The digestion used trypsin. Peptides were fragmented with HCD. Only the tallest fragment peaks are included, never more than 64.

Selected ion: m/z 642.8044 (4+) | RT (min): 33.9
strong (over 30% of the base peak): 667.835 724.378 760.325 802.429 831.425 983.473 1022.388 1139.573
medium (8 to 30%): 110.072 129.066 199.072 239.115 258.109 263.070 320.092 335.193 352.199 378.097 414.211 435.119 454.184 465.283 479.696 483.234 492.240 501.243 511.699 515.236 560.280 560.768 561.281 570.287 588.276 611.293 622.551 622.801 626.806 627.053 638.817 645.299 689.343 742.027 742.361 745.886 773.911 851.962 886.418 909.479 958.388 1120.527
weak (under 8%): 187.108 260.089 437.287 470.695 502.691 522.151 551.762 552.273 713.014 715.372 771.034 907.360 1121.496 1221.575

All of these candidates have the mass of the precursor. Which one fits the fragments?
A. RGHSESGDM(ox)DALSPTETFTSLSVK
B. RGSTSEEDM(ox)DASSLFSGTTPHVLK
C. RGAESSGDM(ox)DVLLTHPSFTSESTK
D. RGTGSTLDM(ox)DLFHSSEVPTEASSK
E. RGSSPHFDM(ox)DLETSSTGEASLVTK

Answer: C (RGAESSGDM(ox)DVLLTHPSFTSESTK). Number of matched b and y ions: 0 for A, 0 for B, 21 for C, 2 for D and 0 for E.

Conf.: confident, 99%
Peak annotations: immonium H at 110.072 | internal GA at 129.066 | internal TH at 239.115 | internal GAE at 258.109 | internal SGD at 260.089 | internal DM(ox) at 263.070 | internal GDM(ox) at 320.092 | y3 at 335.193 | internal LTH at 352.199 | internal DM(ox)D at 378.097 | b4 at 414.211 | internal GDM(ox)D at 435.119 | b9++ at 454.184 | internal LLTH at 465.283 | b5-H2O at 483.234 | y9++ at 492.240 | b5 at 501.243 | b10-H2O++ at 502.691 | b10++ at 511.699 | y10-H2O++ at 551.762 | a6 at 560.280 | y10++ at 560.768 | b6 at 588.276 | y11++ at 611.293 | precursor-CH4SO++++ at 626.806 | precursor-CH4SO++++ isotope at 627.053 | b7 at 645.299 | y12++ at 667.835 | y13-H2O++ at 715.372 | y13++ at 724.378 | b8 at 760.325 | y14++ at 773.911 | y15++ at 831.425 | y8 at 886.418 | b9 at 907.360 | b10-CH4SO at 958.388 | y9 at 983.473 | b10 at 1022.388 | y10 at 1120.527 | y11 at 1221.575